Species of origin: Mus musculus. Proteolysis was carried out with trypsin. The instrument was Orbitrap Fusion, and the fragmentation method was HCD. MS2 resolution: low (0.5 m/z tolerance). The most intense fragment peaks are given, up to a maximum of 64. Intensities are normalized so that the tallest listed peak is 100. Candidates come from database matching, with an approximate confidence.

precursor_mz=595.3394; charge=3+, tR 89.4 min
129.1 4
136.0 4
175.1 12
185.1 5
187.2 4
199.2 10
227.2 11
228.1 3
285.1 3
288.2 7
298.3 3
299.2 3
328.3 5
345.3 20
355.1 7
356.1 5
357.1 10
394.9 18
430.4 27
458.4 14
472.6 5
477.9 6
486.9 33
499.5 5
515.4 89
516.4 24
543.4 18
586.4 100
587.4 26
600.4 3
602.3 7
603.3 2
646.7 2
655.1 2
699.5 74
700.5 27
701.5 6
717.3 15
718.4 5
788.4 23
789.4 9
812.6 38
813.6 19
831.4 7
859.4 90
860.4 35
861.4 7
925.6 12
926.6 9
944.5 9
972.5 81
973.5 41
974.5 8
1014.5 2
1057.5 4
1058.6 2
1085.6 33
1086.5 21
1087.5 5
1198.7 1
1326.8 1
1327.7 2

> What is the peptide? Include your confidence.
SRTAADDAALLLAGLGLR
Probability: 99%
Alternative assignments: nothing close

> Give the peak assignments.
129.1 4 none
136.0 4 none
175.1 12 y1
185.1 5 none
187.2 4 none
199.2 10 none
227.2 11 b2-NH3
228.1 3 none
285.1 3 none
288.2 7 y2
298.3 3 none
299.2 3 none
328.3 5 none
345.3 20 y3 or b3
355.1 7 none
356.1 5 none
357.1 10 none
394.9 18 b8^2
430.4 27 b9^2
458.4 14 y4
472.6 5 none
477.9 6 b10-H2O^2
486.9 33 b10^2
499.5 5 none
515.4 89 y5
516.4 24 y5+i
543.4 18 b11^2
586.4 100 y6
587.4 26 y6+i
600.4 3 none
602.3 7 b6
603.3 2 b6+i
646.7 2 none
655.1 2 none
699.5 74 y7
700.5 27 y7+i
701.5 6 none
717.3 15 b7
718.4 5 b7+i
788.4 23 b8
789.4 9 b8+i
812.6 38 y8
813.6 19 y8+i
831.4 7 none
859.4 90 b9
860.4 35 b9+i
861.4 7 none
925.6 12 y9
926.6 9 y9+i
944.5 9 a10
972.5 81 b10
973.5 41 b10+i
974.5 8 none
1014.5 2 none
1057.5 4 none
1058.6 2 none
1085.6 33 b11
1086.5 21 b11+i
1087.5 5 none
1198.7 1 b12
1326.8 1 b14
1327.7 2 b14+i